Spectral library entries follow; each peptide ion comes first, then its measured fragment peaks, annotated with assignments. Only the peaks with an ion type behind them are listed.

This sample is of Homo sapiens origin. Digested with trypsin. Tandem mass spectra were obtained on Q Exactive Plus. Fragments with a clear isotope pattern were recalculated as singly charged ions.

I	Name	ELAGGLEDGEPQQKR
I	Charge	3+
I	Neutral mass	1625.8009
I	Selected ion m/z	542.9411
| m/z (Th) | Relative intensity | ion |
| ----- | ----- | ----- |
| 102.055 | 6 | a1 |
| 129.066 | 6 | AG internal |
| 175.119 | 8 | y1 |
| 186.087 | 3 | AGG internal |
| 215.139 | 42 | a2 |
| 225.123 | 5 | b2-H2O |
| 228.134 | 4 | GGL internal |
| 243.134 | 12 | b2 |
| 296.160 | 9 | b3-H2O |
| 353.182 | 4 | b4-H2O |
| 410.204 | 9 | b5-H2O |
| 536.932 | 3 | p-H2O³⁺ |
| 656.381 | 39 | y5 |
| 842.445 | 23 | y7 |
| 957.474 | 28 | y8 |
| 1068.508 | 16 | y9-H2O |
| 1086.508 | 7 | y9 |
| 1199.601 | 18 | y10 |
| 1256.621 | 37 | y11 |
| 1313.637 | 100 | y12 |
| 1384.681 | 84 | y13 |
END
Reliability: near certain

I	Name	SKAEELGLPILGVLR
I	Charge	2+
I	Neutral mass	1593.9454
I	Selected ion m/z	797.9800
| m/z (Th) | Relative intensity | ion |
| ----- | ----- | ----- |
| 171.113 | 5 | LG internal |
| 175.119 | 12 | y1 |
| 216.135 | 29 | b2 |
| 287.172 | 6 | b3 |
| 416.214 | 14 | b4 |
| 545.258 | 8 | b5 |
| 640.332 | 4 | b6-H2O |
| 658.340 | 23 | b6 |
| 715.356 | 5 | b7 |
| 767.513 | 90 | y7 |
| 810.443 | 4 | b8-H2O |
| 828.446 | 33 | b8 |
| 880.597 | 14 | y8 |
| 937.619 | 100 | y9 |
| 1050.701 | 36 | y10 |
| 1179.753 | 29 | y11 |
| 1308.778 | 26 | y12 |
| 1379.827 | 50 | y13 |
END
Reliability: near certain

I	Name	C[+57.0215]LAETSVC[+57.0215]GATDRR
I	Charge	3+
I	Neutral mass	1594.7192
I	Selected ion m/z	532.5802
| m/z (Th) | Relative intensity | ion |
| ----- | ----- | ----- |
| 133.043 | 5 | a1 |
| 166.114 | 2 | y2²⁺ |
| 175.119 | 3 | y1 |
| 246.127 | 34 | a2 |
| 274.122 | 7 | b2 |
| 331.221 | 5 | y2 |
| 345.159 | 4 | b3 |
| 526.577 | 5 | p-H2O³⁺ |
| 1021.484 | 4 | y9 |
| 1122.532 | 17 | y10 |
| 1233.564 | 4 | y11-H2O |
| 1251.574 | 22 | y11 |
| 1304.590 | 4 | y12-H2O |
| 1322.611 | 100 | y12 |
| 1435.692 | 10 | y13 |
| 1595.724 | 3 | p |
END
Reliability: near certain